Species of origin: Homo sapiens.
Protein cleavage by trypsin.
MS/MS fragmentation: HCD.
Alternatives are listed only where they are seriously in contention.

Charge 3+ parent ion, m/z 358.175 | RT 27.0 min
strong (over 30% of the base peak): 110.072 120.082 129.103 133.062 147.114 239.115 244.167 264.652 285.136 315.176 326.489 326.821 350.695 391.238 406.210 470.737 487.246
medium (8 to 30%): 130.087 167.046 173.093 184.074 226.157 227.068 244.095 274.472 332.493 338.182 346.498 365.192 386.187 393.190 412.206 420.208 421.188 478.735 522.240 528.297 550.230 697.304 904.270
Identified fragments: {"147.114": "y1 +K", "244.167": "y2 +P", "391.238": "y3 +F", "528.297": "y4 +H", "264.652": "y4++", "315.176": "y5++ +T", "350.695": "y6++ +A", "244.095": "b2 +DQ", "129.103": "y1-H2O", "130.087": "y1-NH3", "226.157": "y2-H2O", "406.210": "y7-H2O++", "470.737": "y8-NH3++", "227.068": "b2-NH3", "173.093": "internal-AT", "239.115": "internal-TH", "285.136": "internal-HF", "386.187": "internal-THF", "110.072": "immonium H", "120.082": "immonium F"}
Best match: DQEATHFPK, high
Bond coverage: 7 of 8
Order not shown by the fragments: D1-Q2